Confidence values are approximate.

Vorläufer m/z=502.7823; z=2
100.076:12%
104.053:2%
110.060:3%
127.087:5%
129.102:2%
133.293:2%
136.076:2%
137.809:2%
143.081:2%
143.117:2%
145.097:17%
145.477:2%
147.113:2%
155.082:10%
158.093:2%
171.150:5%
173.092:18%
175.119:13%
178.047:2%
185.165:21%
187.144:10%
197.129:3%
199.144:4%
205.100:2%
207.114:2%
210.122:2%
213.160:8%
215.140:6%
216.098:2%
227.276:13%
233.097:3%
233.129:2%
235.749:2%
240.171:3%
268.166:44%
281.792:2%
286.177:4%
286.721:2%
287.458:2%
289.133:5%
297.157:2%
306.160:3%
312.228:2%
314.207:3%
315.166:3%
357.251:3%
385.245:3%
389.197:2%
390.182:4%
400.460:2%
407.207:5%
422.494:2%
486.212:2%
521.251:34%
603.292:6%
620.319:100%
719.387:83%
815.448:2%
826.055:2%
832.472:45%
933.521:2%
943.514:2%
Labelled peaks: y1 +R at 175.119 | y2 +M at 306.160 | y3 +T at 407.207 | y4 +N at 521.251 | y5 +V at 620.319 | y6 +V at 719.387 | y7 +L at 832.472 | y8 +T at 933.521 | b2 +AT at 173.092 | b3 +L at 286.177 | b4 +V at 385.245 | y1-NH3 at 158.093 | y2-NH3 at 289.133 | y3-H2O at 389.197 | y3-NH3 at 390.182 | y5-NH3 at 603.292 | y7-NH3 at 815.448 | b2-H2O at 155.082 | b3-H2O at 268.166 | a2 at 145.097 | a4 at 357.251 | int VV-CO at 171.150 | int LV-CO at 185.165 | int TL-CO at 187.144 | int TL-H2O at 197.129 | int VV at 199.144 | int TM-CO at 205.100 | int LV at 213.160 | int TL at 215.140 | int NT at 216.098 | int TM at 233.097 | int VNT-H2O at 297.157 | int LVV at 312.228 | int TLV at 314.207 | int VNT at 315.166 | immonium M at 104.053
Top candidate: ATLVVNTMR (99%)
Chemical formula: C42H77N13O13S
Calculated monoisotopic mass: 1003.5485 Da
Intensity explained: 86%
Cleavages seen: 8 of 8
Measured neutral mass: 1003.550 Da
Peptide ends: one end was not made by the enzyme

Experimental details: enzyme=trypsin. MS2 fragmentation method: HCD.